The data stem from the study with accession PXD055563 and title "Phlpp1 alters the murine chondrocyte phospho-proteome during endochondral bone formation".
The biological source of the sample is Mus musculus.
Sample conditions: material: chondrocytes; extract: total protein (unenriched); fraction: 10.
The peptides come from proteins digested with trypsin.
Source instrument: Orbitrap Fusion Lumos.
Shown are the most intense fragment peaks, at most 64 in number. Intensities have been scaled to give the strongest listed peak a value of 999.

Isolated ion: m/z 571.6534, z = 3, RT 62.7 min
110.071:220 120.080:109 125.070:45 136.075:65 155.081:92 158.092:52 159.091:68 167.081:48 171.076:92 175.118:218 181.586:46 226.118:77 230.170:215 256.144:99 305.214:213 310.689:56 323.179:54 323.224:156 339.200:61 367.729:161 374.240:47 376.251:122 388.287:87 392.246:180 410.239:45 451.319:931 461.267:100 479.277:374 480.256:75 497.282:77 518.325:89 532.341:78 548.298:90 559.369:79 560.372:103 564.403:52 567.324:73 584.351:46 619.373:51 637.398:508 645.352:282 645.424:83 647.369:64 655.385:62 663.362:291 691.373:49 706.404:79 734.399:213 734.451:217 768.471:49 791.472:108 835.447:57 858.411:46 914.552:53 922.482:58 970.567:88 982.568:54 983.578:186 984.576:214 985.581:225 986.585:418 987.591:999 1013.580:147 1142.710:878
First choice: [TMTpro]-SSPSATSGPWK[TMTpro] (confidence 0.99)
Modifications: a TMTpro tag on the N-terminus and a TMTpro tag on K11
Theoretical neutral mass: 1711.9390 Da
Error: -0.4 ppm
Share of listed intensity explained: 38%
Cleavages seen: 9 of 10
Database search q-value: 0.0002
From protein: Chromosome alignment-maintaining phosphoprotein 1 (Champ1, Q8K327)
Residues: 315-325
Species: Mus musculus
Ion assignments: 451.319 -> y1, 637.398 -> y2, 734.451 -> y3, 367.729 -> y3++, 791.472 -> y4, 392.246 -> b1, 479.277 -> b2, 663.362 -> b4, 734.399 -> b5, 835.447 -> b6, 922.482 -> b7, 310.689 -> y2-NH3++, 461.267 -> b2-H2O, 645.352 -> b4-H2O, 706.404 -> a5, 159.091 -> imm W, 305.214 -> tag ion